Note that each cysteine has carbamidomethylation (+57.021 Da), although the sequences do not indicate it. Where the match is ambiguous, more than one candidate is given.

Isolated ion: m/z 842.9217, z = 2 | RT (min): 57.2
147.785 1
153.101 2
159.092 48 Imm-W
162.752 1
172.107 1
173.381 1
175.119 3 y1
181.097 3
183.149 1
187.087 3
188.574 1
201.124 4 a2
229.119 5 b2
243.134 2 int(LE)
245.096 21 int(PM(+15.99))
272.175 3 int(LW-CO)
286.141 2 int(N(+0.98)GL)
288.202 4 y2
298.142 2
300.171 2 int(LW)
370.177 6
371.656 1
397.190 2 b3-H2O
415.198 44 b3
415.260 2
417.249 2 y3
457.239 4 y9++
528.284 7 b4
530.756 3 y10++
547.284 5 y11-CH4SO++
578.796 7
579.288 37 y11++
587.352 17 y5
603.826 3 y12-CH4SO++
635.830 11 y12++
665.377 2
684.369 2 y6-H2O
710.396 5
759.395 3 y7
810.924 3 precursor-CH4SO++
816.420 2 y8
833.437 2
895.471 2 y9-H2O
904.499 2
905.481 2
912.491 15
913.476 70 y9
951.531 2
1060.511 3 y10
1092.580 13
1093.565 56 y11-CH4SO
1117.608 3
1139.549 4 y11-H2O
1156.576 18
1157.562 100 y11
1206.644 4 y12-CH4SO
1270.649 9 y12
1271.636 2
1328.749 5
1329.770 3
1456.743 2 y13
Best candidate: DLWLPM(+15.99)PGGN(+0.98)GLELR
Certainty: 0.95
Lower-ranked matches: none
PTMs: oxidation on M6 and deamidation on N10; Monoisotopic mass: 1683.8290 Da; Explained intensity: 82%; Bond coverage: 11 of 14; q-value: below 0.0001; From protein: Putative transcriptional regulator YvhJ (yvhJ, A0A0D8FXJ1); Position in protein: 129-143; Taxon: Ferrimicrobium acidiphilum

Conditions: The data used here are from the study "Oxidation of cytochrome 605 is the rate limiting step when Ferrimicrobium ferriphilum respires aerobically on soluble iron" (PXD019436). The sample was taken from Ferrimicrobium acidiphilum DSM 19497. Experimental condition: strain: DSM 19497; material: cells. Proteolysis was carried out with trypsin. Instrument: Orbitrap Fusion, HCD.